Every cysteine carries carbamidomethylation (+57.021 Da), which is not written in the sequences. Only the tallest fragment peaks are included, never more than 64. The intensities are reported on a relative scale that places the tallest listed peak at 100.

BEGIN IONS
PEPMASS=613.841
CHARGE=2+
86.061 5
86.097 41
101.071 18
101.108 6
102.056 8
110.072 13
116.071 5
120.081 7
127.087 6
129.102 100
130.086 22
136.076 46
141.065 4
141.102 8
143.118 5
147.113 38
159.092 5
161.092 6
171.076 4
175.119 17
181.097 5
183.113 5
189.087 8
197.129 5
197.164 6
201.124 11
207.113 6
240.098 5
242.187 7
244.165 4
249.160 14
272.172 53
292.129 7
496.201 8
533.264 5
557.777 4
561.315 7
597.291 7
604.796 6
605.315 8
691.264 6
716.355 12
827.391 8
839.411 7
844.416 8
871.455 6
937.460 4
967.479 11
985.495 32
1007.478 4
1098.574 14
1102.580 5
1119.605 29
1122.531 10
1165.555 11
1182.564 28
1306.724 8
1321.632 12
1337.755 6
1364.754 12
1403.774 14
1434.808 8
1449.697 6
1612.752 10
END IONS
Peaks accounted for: imm. L/I at 86.10, imm. Q at 101.07, a1 at 101.11, imm. E at 102.06, y1-H2O at 129.10, y1-NH3 at 130.09, y1 at 147.11, b2 at 242.19, precursor-NH3++ at 605.32, b8 at 839.41, y7 at 871.46, b9 at 967.48, y9 at 985.50, y10 at 1098.57
Putative peptide: KLGGPQEEQIK [confident]
Chemical formula: C53H91N15O18
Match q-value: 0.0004
From protein: Transaldolase (Taldo1, Q93092)
Residues: 71-81
Protein's organism: Mus musculus
Residues the ladder does not order: P5-E8

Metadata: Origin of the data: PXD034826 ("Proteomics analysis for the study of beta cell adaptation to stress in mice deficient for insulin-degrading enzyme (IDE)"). In terms of species, the sample is from Mus musculus. The sample: strain: NOD; material: pancreatic islets. Protease: trypsin. Spectra from timsTOF. Processing: isotope clusters collapsed and converted to charge 1; other peaks left as measured.